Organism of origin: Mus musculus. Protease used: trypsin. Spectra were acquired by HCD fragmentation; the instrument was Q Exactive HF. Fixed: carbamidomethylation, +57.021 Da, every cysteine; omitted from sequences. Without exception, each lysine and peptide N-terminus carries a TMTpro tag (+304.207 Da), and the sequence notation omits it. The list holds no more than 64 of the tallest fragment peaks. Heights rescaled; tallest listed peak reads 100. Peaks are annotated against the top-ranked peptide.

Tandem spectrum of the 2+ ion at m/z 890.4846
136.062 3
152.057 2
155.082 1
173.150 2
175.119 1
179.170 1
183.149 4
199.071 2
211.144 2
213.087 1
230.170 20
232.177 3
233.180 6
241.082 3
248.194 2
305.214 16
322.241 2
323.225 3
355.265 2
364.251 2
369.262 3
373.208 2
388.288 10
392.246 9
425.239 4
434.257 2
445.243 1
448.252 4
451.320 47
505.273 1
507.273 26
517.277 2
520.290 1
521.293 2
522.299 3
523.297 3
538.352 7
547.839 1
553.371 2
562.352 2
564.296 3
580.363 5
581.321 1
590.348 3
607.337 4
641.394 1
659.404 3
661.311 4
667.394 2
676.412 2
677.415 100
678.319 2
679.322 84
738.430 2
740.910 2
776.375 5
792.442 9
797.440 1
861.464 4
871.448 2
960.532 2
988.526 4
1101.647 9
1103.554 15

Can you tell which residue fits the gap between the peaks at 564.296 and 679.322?
A gap of 115.026 fits aspartate (D), residue mass 115.027.

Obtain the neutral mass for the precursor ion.
1778.955 Da. Working: subtract the proton mass 1.00728 from the m/z, then multiply by 2.

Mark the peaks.
451.320 y1 +K; 580.363 y2 +E; 677.415 y3 +P; 792.442 y4 +D; 1101.647 y7 +PIV; 392.246 b1 +S; 507.273 b2 +D; 564.296 b3 +G; 679.322 b4 +D; 776.375 b5 +P; 988.526 b7 +IV; 1103.554 b8 +D; 562.352 y2-H2O; 659.404 y3-H2O; 661.311 b4-H2O; 871.448 b6-H2O; 364.251 a1; 960.532 a7; 183.149 internal PI-CO; 211.144 internal PI; 213.087 internal DP; 425.239 internal DPIV; 305.214 tag ion

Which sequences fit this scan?
1. SDGDPIVDPEK | 0.99

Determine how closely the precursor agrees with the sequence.
A theoretical m/z of 890.4846 puts the error at -0.1 ppm.

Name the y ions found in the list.
y1, y2, y3, y4 and y7.

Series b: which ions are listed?
b1, b2, b3, b4, b5, b7 and b8.

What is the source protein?
SWI/SNF complex subunit SMARCC2 (Smarcc2, Q6PDG5), residues 813 to 823.